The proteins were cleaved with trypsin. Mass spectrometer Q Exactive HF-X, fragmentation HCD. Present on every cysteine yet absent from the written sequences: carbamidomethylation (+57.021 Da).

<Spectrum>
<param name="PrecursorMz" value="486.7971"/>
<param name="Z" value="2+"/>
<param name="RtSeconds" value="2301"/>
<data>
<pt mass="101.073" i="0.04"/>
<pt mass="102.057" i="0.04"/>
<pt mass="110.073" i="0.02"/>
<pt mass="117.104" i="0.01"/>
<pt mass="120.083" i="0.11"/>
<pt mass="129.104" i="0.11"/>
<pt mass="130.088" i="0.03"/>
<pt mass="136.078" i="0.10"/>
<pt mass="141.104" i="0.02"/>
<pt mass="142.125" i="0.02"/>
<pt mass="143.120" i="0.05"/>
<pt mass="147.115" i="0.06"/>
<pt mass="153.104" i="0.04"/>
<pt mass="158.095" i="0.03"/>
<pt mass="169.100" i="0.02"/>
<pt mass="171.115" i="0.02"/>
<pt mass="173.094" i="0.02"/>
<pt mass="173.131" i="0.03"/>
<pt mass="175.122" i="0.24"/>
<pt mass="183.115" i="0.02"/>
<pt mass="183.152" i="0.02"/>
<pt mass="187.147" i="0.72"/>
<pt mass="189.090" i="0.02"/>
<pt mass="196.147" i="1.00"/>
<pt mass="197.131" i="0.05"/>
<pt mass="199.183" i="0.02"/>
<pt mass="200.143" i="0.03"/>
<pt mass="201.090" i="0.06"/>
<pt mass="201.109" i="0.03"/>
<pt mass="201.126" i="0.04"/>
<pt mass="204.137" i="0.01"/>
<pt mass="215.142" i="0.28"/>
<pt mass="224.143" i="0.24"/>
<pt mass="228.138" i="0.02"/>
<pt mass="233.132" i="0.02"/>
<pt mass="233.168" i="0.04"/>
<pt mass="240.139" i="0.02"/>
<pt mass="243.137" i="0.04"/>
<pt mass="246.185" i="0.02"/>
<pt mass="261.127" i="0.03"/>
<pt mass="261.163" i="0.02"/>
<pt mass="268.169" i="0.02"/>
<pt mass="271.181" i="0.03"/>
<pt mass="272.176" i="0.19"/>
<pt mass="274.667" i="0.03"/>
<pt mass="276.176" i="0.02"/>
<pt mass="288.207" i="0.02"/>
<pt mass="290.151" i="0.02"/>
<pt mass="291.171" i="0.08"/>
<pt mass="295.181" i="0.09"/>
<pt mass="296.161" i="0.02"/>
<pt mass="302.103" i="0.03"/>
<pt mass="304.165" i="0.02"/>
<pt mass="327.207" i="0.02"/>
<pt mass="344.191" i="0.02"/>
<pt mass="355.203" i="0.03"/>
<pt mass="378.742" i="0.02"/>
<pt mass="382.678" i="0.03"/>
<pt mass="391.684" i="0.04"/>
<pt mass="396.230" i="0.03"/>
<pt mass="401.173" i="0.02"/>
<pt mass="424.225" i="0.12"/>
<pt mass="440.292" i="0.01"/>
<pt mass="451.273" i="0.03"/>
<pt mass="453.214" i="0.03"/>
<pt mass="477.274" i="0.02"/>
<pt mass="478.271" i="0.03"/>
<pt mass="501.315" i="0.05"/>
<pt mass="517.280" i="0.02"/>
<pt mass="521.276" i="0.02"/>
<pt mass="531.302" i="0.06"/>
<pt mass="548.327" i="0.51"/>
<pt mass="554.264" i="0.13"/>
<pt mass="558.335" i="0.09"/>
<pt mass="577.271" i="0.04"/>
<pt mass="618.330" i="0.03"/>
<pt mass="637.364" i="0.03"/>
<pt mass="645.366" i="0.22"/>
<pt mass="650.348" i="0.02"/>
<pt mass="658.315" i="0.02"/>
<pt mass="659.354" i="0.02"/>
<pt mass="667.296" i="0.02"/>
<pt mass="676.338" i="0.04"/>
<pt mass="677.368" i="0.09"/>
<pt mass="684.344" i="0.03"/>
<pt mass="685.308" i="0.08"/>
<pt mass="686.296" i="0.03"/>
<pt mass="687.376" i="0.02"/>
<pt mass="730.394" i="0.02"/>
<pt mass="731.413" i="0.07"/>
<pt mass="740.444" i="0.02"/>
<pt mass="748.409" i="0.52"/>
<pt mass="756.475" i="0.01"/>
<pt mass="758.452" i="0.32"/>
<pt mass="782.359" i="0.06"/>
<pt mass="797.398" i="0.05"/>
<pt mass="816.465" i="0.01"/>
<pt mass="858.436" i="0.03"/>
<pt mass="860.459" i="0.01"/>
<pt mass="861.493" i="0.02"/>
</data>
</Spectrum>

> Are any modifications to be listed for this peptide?
No, none to report.

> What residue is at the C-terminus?
K, lysine.

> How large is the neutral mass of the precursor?
971.580 Da, which is the difference m/z − 1.00728 multiplied by 2.

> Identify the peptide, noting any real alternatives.
1) TIISGPISGK 0.99

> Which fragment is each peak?
147.115 y1; 204.137 y2; 291.171 y3; 501.315 y5; 558.335 y6; 645.366 y7; 758.452 y8; 215.142 b2; 129.104 y1-H2O; 130.088 y1-NH3; 740.444 y8-H2O; 197.131 b2-H2O; 187.147 a2; 268.169 internal GPI; 355.203 internal ISGP
Another precursor seems to contribute: FKDADVPMTYDR (3+), giving 175.122 y1; 276.176 b2; 290.151 y2; 453.214 y3; 554.264 y4; 577.271 b5; 676.338 b6; 685.308 y5; 782.359 y6